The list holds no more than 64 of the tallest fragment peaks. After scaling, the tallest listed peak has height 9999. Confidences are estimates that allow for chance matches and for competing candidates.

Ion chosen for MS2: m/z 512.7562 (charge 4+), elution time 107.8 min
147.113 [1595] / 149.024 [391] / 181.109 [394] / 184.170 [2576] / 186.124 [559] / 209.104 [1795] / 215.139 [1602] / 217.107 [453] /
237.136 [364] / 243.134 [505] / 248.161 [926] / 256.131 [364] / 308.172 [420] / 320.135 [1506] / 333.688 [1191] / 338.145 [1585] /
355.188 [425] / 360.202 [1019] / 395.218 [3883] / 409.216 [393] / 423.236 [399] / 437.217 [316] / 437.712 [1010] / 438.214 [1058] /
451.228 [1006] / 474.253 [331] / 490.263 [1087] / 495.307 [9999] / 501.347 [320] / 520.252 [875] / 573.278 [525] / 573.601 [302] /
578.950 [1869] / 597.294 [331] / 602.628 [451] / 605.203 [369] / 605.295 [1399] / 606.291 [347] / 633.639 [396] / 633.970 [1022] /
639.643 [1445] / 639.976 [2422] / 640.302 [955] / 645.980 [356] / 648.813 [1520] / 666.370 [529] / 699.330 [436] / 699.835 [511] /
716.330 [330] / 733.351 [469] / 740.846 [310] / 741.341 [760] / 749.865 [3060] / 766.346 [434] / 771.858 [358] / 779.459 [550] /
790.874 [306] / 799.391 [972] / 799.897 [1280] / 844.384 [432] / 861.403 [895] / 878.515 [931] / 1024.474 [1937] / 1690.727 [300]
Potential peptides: {"LEAHVTTSK(+57.02)YQQDNQTK": "75%", "another sequence or form": "25%"}
Precursor neutral mass: 2046.996 Da
Ions assigned: 749.87 -> y12(2+), 1024.47 -> y8, 578.95 -> y14(3+), 215.14 -> a2, 147.11 -> y1, 338.15 -> internal EAH, 648.81 -> y10(2+), 320.14 -> internal EAH-H2O, 605.30 -> y5, 799.90 -> y13(2+) isotope, 490.26 -> y4, 451.23 -> b4, 799.39 -> y13(2+), 640.30 -> y10-NH3(2+), 248.16 -> y2, 861.40 -> y7, 520.25 -> b13(3+), 741.34 -> y12-NH3(2+), 699.84 -> y11(2+) isotope, 243.13 -> b2, 733.35 -> y6, 602.63 -> y15(3+), 699.33 -> y11(2+), 844.38 -> y7-NH3, 308.17 -> internal AHV, 423.24 -> a4, 409.22 -> internal AHVT, 716.33 -> y6-NH3, 437.22 -> internal EAHV, 740.85 -> y12-H2O(2+), 790.87 -> y13-NH3(2+)

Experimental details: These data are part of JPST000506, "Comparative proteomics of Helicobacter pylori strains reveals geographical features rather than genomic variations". Sample details: organism: Helicobacter pylori. enzyme=trypsin.